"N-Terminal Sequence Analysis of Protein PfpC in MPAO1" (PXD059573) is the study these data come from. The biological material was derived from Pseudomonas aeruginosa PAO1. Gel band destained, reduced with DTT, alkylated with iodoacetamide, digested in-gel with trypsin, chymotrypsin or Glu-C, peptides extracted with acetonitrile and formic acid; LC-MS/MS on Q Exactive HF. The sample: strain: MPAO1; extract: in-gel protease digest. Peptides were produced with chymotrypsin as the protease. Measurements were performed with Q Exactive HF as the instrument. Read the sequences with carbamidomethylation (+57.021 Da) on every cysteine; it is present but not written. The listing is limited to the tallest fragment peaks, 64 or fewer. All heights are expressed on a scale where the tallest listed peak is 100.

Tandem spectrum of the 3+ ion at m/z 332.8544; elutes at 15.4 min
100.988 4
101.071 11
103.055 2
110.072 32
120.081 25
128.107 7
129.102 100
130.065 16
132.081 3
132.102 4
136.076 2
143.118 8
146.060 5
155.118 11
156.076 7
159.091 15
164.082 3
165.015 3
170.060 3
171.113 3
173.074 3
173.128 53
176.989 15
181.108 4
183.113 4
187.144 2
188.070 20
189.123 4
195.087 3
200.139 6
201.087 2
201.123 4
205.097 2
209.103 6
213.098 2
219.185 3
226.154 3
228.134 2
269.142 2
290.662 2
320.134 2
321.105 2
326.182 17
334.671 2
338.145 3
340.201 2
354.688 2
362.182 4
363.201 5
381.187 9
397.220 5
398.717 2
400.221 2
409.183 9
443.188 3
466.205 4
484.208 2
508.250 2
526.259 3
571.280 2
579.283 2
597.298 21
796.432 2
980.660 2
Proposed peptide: TVAKAEAHGL
Confidence in the match: 0.99
Chemical formula: C43H73N13O14; Theoretical neutral mass: 995.5400 Da; Cleavages seen: 8 of 9; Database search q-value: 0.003; From protein: Ketol-acid reductoisomerase (NADP(+)) (ilvC, Q9HVA2); Measured neutral mass: 995.541 Da; Termini: one end was not made by the enzyme; Order taken from the database: T1-V2
Labelled peaks:
100.988 4 ?
101.071 11 ?
103.055 2 ?
110.072 32 immonium H
120.081 25 ?
128.107 7 ?
129.102 100 ?
130.065 16 ?
132.081 3 ?
132.102 4 y1
136.076 2 ?
143.118 8 ?
146.060 5 ?
155.118 11 ?
156.076 7 ?
159.091 15 ?
164.082 3 ?
165.015 3 ?
170.060 3 ?
171.113 3 y2-H2O
173.074 3 ?
173.128 53 a2
176.989 15 ?
181.108 4 ?
183.113 4 b2-H2O
187.144 2 ?
188.070 20 ?
189.123 4 y2
195.087 3 ?
200.139 6 ?
201.087 2 ?
201.123 4 b2
205.097 2 ?
209.103 6 ?
213.098 2 ?
219.185 3 ?
226.154 3 ?
228.134 2 ?
269.142 2 ?
290.662 2 ?
320.134 2 int EAH-H2O
321.105 2 ?
326.182 17 y3
334.671 2 ?
338.145 3 int EAH
340.201 2 ?
354.688 2 y7-NH3++
362.182 4 ?
363.201 5 y7++
381.187 9 ?
397.220 5 y4
398.717 2 y8++
400.221 2 int AKAE
409.183 9 int AEAH
443.188 3 ?
466.205 4 ?
484.208 2 ?
508.250 2 y5-H2O
526.259 3 y5
571.280 2 ?
579.283 2 y6-H2O
597.298 21 y6
796.432 2 y8
980.660 2 ?